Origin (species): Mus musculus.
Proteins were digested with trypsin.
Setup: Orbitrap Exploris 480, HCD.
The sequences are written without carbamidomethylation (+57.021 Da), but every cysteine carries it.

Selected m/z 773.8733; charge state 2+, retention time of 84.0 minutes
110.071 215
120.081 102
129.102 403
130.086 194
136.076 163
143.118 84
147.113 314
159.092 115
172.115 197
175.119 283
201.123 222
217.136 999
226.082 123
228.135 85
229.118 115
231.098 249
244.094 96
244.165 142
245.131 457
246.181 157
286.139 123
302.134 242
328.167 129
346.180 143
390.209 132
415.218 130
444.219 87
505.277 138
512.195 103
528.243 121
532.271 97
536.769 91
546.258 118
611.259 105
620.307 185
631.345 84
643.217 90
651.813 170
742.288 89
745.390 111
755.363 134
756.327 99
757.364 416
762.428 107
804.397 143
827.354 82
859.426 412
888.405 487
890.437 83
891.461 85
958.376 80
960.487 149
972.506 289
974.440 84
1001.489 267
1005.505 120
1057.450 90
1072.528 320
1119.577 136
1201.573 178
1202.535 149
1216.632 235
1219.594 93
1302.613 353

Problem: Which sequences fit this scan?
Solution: MLTEAIMHDCVVK, firm, 99%

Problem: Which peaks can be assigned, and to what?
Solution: y1 = 147.113, y2 = 246.181, y4 = 505.277, y5 = 620.307, y6 = 757.364, y7 = 888.405, y8 = 1001.489, y9 = 1072.528, y9^2 = 536.769, y10 = 1201.573, y11 = 1302.613, y11^2 = 651.813, b2 = 245.131, b3 = 346.180, b5 = 546.258, y1-18 = 129.102, y1-17 = 130.086, b3-18 = 328.167, b5-18 = 528.243, a2 = 217.136, int. TE = 231.098, int. TEA = 302.134, int. LTEA = 415.218, int. HDCV = 512.195, immonium H = 110.071

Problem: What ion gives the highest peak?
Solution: That's a2 at m/z 217.136, in other words the first 2 residues (ML), charge 1+, minus CO.

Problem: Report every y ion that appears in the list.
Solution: y1, y2, y4, y5, y6, y7, y8, y9, y10 and y11.

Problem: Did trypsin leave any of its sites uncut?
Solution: Missed sites: 0.

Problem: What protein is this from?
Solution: Eukaryotic translation initiation factor 4 gamma 3 (Eif4g3, Q80XI3), residues 899 to 911 (shared; other genes: 1).